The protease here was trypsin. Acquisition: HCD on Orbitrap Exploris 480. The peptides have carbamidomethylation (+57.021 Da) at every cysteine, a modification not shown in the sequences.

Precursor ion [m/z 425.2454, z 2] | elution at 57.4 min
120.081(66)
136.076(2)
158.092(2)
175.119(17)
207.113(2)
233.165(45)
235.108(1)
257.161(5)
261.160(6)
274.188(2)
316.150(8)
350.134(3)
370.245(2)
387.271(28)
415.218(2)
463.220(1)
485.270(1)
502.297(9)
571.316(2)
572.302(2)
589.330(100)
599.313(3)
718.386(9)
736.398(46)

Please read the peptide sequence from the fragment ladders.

The 2+ precursor ion, m/z 425.2454, has neutral mass 848.476 Da.

Here is the y series, read from the C-terminus and starting from water plus a proton (19.018):
y1 175.119: +156.101 = R
y2 274.188: +99.069 = V
y3 387.271: +113.083 = L/I
y4 502.297: +115.026 = D
y5 589.330: +87.033 = S
y6 736.398: +147.068 = F
From the final y ion to the whole peptide (MH+): 113.09 = L/I

From the N-terminus, the b series, with one proton (1.007) as its origin:
b2 261.160: +260.153 = possibly F + L/I (order not shown)
b4 463.220: +202.060 = possibly A + M, or D + S (order not shown)
MH+ - H2O - last b ion: 368.25 = a gap, not read here

LFSDLVR matches; calculated mass 848.476 Da. Note that the steps do not separate L from I.

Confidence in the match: confident
Fragment assignments:
immonium F	120.08
y1-NH3	158.09
y1	175.12
internal FS-CO	207.11
a2	233.17
internal FS	235.11
y2-NH3	257.16
b2	261.16
y2	274.19
internal SDL	316.15
internal FSD	350.13
y3-NH3	370.25
y3	387.27
internal SDLV	415.22
b4	463.22
y4-NH3	485.27
y4	502.30
y5-H2O	571.32
y5-NH3	572.30
y5	589.33
y6-H2O	718.39
y6	736.40